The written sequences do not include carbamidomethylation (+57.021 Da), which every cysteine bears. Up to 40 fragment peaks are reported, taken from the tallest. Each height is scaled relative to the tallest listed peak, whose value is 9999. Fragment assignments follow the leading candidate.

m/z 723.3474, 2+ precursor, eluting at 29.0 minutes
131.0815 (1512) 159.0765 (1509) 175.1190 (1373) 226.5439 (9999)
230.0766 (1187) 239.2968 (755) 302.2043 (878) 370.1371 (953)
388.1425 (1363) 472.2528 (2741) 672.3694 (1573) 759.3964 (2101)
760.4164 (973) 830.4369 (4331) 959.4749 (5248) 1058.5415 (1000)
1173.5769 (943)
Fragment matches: y1 at 175.1190, y4 at 472.2528, y6 at 672.3694, y7 at 759.3964, y8 at 830.4369, y9 at 959.4749, y10 at 1058.5415, y11 at 1173.5769, b2 at 159.0765, b5 at 388.1425, b5-H2O at 370.1371, a2 at 131.0815, int. GGD at 230.0766
Candidate peptides:
1. SAGGDVEASSLPAER - firm
Elemental formula: C58H96N18O25
Calculated monoisotopic mass: 1444.6794 Da
Backbone bonds with an ion: 9 of 14

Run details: Material from Fomitopsis pinicola was analysed. Peptides were produced with trypsin as the protease. These spectra were measured on Orbitrap Exploris 480.